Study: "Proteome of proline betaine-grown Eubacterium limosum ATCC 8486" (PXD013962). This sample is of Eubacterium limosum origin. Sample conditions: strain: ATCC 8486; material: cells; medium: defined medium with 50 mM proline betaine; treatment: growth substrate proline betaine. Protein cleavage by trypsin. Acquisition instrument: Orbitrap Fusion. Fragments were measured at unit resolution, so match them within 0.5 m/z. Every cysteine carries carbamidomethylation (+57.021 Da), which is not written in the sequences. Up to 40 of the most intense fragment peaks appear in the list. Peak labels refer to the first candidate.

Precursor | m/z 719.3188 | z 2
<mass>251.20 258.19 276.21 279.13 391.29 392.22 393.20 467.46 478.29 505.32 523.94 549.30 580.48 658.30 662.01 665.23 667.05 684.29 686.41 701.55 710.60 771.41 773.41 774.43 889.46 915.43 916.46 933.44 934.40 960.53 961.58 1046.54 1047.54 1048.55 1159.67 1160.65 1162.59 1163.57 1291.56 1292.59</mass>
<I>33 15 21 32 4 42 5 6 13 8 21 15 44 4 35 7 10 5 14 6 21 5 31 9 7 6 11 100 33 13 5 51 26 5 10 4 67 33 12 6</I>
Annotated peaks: 251.20 (a2), 258.19 (y2-H2O), 276.21 (y2), 279.13 (b2), 391.29 (y3), 392.22 (b3), 393.20 (b3 13C), 467.46 (y8^2), 478.29 (y4), 505.32 (b4), 523.94 (y9^2), 549.30 (y5), 580.48 (y10^2), 662.01 (y11^2), 665.23 (b5), 686.41 (y6), 710.60 (precursor-H2O^2), 773.41 (y7), 774.43 (y7 13C), 889.46 (b7), 915.43 (y8-H2O), 916.46 (y8-NH3), 933.44 (y8), 934.40 (y8 13C), 960.53 (b8), 961.58 (b8 13C), 1046.54 (y9), 1047.54 (b9), 1048.55 (b9 13C), 1159.67 (y10), 1160.65 (y10 13C), 1162.59 (b10), 1163.57 (b10 13C), 1291.56 (b11), 1292.59 (b11 13C)
Candidate peptides:
1. DYLICSHASDEK (99%)
Molecular formula: C60H92N16O23S
Theoretical neutral mass: 1436.6242 Da
Explained intensity: 96%
Backbone bonds with an ion: 11 of 11
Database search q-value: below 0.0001
Stretches of unproven order: none